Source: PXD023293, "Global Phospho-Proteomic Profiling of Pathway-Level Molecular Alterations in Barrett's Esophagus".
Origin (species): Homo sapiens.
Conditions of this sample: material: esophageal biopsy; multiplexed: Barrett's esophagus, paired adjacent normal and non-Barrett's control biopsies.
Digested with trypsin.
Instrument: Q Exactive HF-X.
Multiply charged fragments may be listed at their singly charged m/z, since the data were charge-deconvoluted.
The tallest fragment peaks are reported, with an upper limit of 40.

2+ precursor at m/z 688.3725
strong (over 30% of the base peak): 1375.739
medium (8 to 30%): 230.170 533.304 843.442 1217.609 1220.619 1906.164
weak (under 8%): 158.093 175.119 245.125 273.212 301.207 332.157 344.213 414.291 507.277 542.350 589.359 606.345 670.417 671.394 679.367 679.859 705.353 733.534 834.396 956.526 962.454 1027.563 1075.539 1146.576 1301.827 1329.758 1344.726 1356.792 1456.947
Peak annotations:
ion	m/z
y1 +R	175.119
y5	533.304
y7 +GD	705.353
y8 +E	834.396
y9 +Q	962.454
y10 +L	1075.539
b1 +[TMT6plex]-A	301.207
b2 +L	414.291
b3 +Q	542.350
b4 +E	671.394
b6 +GD	843.442
b7 +L	956.526
b8 +A	1027.563
y1-NH3	158.093
y2-NH3	245.125
y3-NH3	332.157
a1	273.212
precursor-H2O^2	679.367
precursor-NH3^2	679.859
precursor	1375.739
tag ion	230.170
Putative peptide: [TMT6plex]-ALQEGDLASSR
Certainty: very high, 99%
Other possibilities: -
Formula: C54[13C]4H99N16[15N]O21
Precursor error: -0.1 ppm
Order taken from the database: G5-D6